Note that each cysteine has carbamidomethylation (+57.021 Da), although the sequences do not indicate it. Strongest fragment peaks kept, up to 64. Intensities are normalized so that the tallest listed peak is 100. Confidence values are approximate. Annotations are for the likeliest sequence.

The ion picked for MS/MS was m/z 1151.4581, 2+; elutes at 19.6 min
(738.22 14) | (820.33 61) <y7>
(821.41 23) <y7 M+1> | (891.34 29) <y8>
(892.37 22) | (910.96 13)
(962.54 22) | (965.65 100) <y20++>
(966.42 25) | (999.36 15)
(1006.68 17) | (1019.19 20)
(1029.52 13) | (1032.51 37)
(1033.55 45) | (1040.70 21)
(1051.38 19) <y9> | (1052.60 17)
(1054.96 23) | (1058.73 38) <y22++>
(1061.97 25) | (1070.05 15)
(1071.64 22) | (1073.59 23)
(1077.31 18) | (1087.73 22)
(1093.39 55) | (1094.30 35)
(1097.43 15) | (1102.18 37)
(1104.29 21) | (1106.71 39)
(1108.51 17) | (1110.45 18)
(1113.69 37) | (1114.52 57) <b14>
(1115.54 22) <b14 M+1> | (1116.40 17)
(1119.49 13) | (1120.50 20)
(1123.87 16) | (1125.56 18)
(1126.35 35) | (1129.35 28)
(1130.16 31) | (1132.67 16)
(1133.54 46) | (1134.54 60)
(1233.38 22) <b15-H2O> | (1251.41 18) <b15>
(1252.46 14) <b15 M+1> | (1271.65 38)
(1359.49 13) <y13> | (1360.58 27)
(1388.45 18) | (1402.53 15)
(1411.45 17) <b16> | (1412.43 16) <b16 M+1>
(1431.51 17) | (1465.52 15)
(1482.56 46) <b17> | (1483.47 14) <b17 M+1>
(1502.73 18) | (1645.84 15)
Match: GEGEPCGGGAAGGGHCAPGMECVK
ID confidence: very likely
Modified residues: only the fixed ones; Formula: C89H140N30O34S4; Calculated monoisotopic mass: 2300.9031 Da; Precursor mass error: -0.6 ppm; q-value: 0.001; Source protein: Insulin-like growth factor-binding protein 7 (Igfbp7, Q3UFA6); Species: Mus musculus; Residues whose order the peaks leave open: G1-E2, G3-E4, P5-A11, P18-K24

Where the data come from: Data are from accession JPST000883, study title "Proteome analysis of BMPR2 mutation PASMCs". The sample derives from Mus musculus. Sample conditions: material: pulmonary artery smooth muscle cells; genotype: BMPR2 mutant, PERK conditional knockout; treatment: hypoxia. The peptides result from digestion with trypsin. The data come from Orbitrap Fusion ETD. Low-resolution MS/MS; allow 0.5 m/z on fragment masses.